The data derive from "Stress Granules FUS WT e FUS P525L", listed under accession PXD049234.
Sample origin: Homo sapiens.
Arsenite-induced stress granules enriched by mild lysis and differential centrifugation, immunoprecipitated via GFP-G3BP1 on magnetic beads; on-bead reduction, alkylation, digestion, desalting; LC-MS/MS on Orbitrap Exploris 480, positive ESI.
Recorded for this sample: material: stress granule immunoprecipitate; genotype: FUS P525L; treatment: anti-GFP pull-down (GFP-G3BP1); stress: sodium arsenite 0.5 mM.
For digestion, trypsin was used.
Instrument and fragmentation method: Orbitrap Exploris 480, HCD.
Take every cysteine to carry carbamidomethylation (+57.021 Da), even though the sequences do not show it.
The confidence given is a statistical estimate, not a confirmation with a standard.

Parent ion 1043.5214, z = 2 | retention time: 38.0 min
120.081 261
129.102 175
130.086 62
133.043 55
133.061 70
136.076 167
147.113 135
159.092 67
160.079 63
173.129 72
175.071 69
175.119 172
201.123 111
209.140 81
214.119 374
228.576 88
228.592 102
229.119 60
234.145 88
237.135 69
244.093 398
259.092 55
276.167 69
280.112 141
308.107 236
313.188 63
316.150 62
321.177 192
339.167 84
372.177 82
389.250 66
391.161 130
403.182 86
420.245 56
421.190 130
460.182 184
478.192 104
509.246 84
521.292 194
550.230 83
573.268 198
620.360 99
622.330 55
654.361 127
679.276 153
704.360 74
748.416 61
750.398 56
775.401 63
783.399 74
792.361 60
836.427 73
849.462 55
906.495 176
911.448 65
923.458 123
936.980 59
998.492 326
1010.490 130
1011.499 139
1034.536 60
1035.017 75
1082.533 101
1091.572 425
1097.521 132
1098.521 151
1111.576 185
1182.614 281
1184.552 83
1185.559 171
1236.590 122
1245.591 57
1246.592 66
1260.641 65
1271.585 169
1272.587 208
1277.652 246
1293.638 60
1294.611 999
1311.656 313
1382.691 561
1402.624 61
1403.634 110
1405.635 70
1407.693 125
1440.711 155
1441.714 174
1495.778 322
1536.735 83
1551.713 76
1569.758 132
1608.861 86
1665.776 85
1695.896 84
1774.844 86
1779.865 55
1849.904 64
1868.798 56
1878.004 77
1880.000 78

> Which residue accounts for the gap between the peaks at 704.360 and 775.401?
Observed difference: 71.041. Matching residue: alanine (A). Residue mass: 71.037.

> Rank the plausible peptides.
1. DQFSLLAEAISQEHQELK (confident, 99%)

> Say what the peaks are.
* 1382.691 = y12
* 244.093 = b2
* 998.492 = y8
* 1495.778 = y13
* 1311.656 = y11
* 1182.614 = y10
* 120.081 = immonium F
* 573.268 = b5-H2O
* 1111.576 = y9
* 460.182 = b4-H2O
* 129.102 = y1-H2O
* 147.113 = y1
* 1569.758 = b14
* 391.161 = b3
* 654.361 = y5
* 478.192 = b4
* 1608.861 = y14
* 1695.896 = y15
* 1035.017 = precursor-NH3^2+
* 704.360 = b6
* 783.399 = y6
* 775.401 = b7
* 130.086 = y1-NH3
* 1293.638 = y11-H2O
Another precursor seems to contribute: CFIEEIPDETMVIGNYR, 2+, precursor 1043.48. Ions: y1 175.119, b2 308.107, b3 421.190, y4 509.246, b4 550.230, y5 622.330, b5 679.276, b6 792.361, y9 1082.533, y11 1294.611, y12 1407.693, y13 1536.735, y14 1665.776